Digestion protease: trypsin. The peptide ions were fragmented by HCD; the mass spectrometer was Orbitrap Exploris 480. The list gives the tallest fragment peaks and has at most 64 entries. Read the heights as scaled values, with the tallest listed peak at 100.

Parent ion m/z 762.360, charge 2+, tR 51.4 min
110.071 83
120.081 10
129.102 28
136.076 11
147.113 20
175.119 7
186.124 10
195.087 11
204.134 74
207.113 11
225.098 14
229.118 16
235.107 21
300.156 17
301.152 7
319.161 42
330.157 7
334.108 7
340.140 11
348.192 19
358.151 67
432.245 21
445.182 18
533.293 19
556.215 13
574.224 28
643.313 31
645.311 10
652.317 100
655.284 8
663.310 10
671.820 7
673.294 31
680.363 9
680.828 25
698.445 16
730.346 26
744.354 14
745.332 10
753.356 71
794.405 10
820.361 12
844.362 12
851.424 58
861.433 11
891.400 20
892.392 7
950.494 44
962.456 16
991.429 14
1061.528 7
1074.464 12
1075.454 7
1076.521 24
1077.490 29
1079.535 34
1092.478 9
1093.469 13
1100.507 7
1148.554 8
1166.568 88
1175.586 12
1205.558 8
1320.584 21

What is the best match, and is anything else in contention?
YGHSEVGNFTLDGK
Estimated confidence: almost certain, 99%

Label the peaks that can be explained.
110.071 -> immonium H, 120.081 -> immonium F, 129.102 -> y1-H2O, 136.076 -> immonium Y, 147.113 -> y1, 186.124 -> y2-H2O, 195.087 -> int GH, 204.134 -> y2, 225.098 -> int HS, 229.118 -> int EV, 301.152 -> y3-H2O, 319.161 -> y3, 330.157 -> a3, 340.140 -> b3-H2O, 358.151 -> b3, 432.245 -> y4, 445.182 -> b4, 533.293 -> y5, 556.215 -> b5-H2O, 574.224 -> b5, 643.313 -> y12-H2O 2+, 652.317 -> y12 2+, 655.284 -> b6-H2O, 671.820 -> y13-H2O 2+, 673.294 -> b6, 680.363 -> y6, 680.828 -> y13 2+, 753.356 -> precursor-H2O 2+, 794.405 -> y7, 844.362 -> b8, 851.424 -> y8, 950.494 -> y9, 991.429 -> b9, 1061.528 -> y10-H2O, 1074.464 -> b10-H2O, 1075.454 -> b10-NH3, 1079.535 -> y10, 1092.478 -> b10, 1148.554 -> y11-H2O, 1166.568 -> y11, 1205.558 -> b11, 1320.584 -> b12

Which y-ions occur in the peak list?
y1, y2, y3, y4, y5, y6, y7, y8, y9, y10, y11, y12 and y13.

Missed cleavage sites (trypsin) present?
Missed sites: 0.

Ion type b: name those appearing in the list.
b3, b4, b5, b6, b8, b9, b10, b11 and b12.

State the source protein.
Glutamine synthetase (DWX27_13175, A0A412P7W7, Bacteroides intestinalis), residues 202 to 215 (other genes whose proteins hold it: 4).